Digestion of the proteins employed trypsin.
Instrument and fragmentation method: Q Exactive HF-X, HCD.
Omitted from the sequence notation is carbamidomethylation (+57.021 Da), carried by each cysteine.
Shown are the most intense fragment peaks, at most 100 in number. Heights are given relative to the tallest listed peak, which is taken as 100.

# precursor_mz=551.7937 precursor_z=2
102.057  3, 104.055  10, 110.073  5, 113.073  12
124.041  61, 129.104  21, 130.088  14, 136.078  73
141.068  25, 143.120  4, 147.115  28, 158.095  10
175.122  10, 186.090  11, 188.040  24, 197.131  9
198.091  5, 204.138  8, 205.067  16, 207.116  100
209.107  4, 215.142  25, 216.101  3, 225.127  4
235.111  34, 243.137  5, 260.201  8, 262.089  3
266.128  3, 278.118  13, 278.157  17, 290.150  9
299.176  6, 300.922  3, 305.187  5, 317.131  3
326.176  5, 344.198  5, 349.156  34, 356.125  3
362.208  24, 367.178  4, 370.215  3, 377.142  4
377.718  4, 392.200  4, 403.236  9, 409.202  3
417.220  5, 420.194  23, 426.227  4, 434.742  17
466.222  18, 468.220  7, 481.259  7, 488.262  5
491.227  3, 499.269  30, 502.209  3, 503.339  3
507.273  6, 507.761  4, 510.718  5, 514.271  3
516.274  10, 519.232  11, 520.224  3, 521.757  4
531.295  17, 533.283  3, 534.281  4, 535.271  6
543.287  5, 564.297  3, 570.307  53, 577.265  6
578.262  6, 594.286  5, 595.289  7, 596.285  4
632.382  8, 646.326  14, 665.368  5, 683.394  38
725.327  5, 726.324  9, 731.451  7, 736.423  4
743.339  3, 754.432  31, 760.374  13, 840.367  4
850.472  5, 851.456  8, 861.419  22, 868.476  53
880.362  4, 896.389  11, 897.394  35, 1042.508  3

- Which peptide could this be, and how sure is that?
  AYNAIAHGTGK (secure)

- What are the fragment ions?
  a2	207.116
Y immonium	136.078
y6	570.307
y9	868.476
y7	683.394
b2	235.111
b3	349.156
y8	754.432
y5	499.269
y1	147.115
y4	362.208
b4	420.194
y1-H2O	129.104
y9 2+	434.742
y1-NH3	130.088
int(YN)	278.118
int(NA)	186.090
int(NA-CO)	158.095
y10 2+	516.274
y2	204.138
y9-NH3	851.456
y5-H2O	481.259
int(NAI)	299.176
y10-H2O 2+	507.273
y3	305.187
H immonium	110.073
y9-H2O	850.472
int(GTG-H2O)	198.091
y4-H2O	344.198
y9-NH3 2+	426.227
int(AH)	209.107
y8 2+	377.718
a4	392.200
y10-NH3 2+	507.761
int(AHGT)	367.178
y8-H2O	736.423
int(NAIA)	370.215
int(GTG)	216.101
b5	533.283
int(AHG)	266.128

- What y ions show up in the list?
  y1, y2, y3, y4, y5, y6, y7, y8, y9 and y10.

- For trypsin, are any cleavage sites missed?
  No missed sites.

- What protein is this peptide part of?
  2,3-bisphosphoglycerate-independent phosphoglycerate mutase (gpmI, A0A2R7ZYQ7, Carnobacterium divergens), residues 201 to 211.